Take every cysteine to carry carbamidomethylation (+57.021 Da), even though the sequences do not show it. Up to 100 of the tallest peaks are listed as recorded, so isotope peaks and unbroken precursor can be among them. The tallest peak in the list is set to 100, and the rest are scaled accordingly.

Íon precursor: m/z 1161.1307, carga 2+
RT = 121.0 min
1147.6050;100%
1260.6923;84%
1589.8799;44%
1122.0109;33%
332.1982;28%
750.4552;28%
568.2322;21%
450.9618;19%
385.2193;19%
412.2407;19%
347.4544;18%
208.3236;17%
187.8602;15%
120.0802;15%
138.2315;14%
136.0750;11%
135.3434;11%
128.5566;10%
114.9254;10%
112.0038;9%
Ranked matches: {"LAFISNSTGGILGPQDSYLLVR": "60%"}
Precursor neutral mass: 2320.247 Da
Matched peaks: y6 (750.4552) | y10 (1147.6050) | y11 (1260.6923) | b3 (332.1982) | imm. F (120.0802) | imm. Y (136.0750)

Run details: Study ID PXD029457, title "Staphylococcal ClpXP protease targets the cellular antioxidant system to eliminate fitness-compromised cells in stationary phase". Material from Staphylococcus aureus was analysed. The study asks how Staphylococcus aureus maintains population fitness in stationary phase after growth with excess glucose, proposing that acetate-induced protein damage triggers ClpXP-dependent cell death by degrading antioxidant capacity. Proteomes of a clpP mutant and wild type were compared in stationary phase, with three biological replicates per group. 100 µg protein reduced (DTT), alkylated (iodoacetamide), trypsin digested, C18 cleaned; 500 ng on 50 cm PepMap C18 nanoLC, 155 min gradient; Orbitrap Fusion Lumos DDA, HCD, MS1 120k, MS2 30k. Digestion protease: trypsin. Data were collected on Orbitrap Fusion Lumos.